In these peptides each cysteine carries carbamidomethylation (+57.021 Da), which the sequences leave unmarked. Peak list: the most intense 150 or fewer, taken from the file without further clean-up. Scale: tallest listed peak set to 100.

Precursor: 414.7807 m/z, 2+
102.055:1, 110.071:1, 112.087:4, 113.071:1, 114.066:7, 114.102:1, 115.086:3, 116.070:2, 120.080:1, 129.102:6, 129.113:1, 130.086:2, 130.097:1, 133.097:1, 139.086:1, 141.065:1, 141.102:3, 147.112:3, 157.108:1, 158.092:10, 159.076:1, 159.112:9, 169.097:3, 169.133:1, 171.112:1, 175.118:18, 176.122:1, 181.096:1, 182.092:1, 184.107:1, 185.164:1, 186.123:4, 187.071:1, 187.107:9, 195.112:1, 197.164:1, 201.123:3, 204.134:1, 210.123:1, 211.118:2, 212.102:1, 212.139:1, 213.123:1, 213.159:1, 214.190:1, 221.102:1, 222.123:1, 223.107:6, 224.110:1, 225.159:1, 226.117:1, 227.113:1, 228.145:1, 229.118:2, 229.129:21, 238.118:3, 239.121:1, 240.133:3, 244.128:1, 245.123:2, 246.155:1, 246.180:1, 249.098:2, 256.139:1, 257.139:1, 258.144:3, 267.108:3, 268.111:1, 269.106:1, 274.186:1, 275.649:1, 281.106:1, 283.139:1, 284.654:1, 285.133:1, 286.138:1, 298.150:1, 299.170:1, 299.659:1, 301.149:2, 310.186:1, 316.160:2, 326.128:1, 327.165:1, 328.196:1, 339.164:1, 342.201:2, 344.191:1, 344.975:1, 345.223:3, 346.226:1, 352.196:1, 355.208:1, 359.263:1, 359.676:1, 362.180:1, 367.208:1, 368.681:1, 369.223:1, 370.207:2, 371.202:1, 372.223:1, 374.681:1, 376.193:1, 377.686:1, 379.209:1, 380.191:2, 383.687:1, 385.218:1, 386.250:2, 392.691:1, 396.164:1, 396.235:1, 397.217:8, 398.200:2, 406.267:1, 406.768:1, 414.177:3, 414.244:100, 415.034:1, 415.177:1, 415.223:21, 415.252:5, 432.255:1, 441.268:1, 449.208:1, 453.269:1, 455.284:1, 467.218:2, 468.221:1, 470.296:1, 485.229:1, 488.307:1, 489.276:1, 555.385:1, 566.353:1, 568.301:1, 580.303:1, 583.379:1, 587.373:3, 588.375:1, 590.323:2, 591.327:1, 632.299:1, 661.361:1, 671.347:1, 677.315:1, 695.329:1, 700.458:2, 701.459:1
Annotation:
147.112: y1
246.180: y2
359.263: y3
488.307: y4
587.373: y5
700.458: y6
470.296: b4
583.379: b5
129.102: y1-H2O
130.086: y1-NH3
225.159: b2-NH3
453.269: b4-NH3
566.353: b5-NH3
214.190: a2
555.385: a5
406.267: parent-NH3++
102.055: immonium E
406.768: parent-NH3++ isotope
588.375: y5 isotope
701.459: y6 isotope
Proposed peptide: KIVELVK [0.90]
Chemical formula: C39H73N9O10
Theoretical neutral mass: 827.5480 Da
Precursor error: -1.4 ppm
Intensity explained: 7%
Bond coverage: 6 of 6
Cleavage: one end was not made by the enzyme
Order taken from the database: none

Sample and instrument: Species in the dataset: Homo sapiens and Mycobacterium tuberculosis H37Rv. EBC lyophilised; 35 µg protein in 5% SDS, TCEP/chloroacetamide, S-Trap trypsin digestion; nanoLC C18 50 cm, 60 min gradient, Q Exactive HF-X DDA top12 HCD; Mascot search against human and M. tuberculosis H37Rv. Recorded for this sample: material: exhaled breath condensate; extract: total protein, trypsin digest. The protein sample was treated with trypsin for digestion. These spectra were measured on Q Exactive HF-X.